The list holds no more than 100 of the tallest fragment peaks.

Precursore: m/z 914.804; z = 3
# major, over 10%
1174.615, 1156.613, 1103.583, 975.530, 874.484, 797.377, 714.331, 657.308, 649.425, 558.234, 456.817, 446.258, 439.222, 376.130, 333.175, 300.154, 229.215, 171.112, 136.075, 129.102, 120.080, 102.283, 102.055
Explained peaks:
immonium E: 102.055
y1-H2O: 129.102
b2: 171.112
b3: 300.154
y3: 333.175
y4: 446.258
b6: 657.308
y8: 874.484
y9: 975.530
y10: 1103.583
y11-H2O: 1156.613
y11: 1174.615
Likeliest peptide: VAEVEEPATISDEVVAQTTVEVIADK, highly likely, 90%
Elemental formula: C118H196N28O46 | Theoretical neutral mass: 2741.3859 Da | Matched intensity: 62% | Bond coverage: 9 of 25 | Protein's organism: Vibrio cholerae | Neutral mass: 2741.390 Da

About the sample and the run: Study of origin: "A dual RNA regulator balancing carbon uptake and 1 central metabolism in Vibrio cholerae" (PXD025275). The sample comes from Vibrio cholerae O1 biovar El Tor str. N16961. The sample: material: cell lysate immunoprecipitate; genotype: wild type with SPA-tagged vcdP over-expression plasmid; treatment: anti-FLAG pull-down; medium: LB; time: mid-log phase. Digestion protease: trypsin. Setup: Q Exactive Plus, HCD.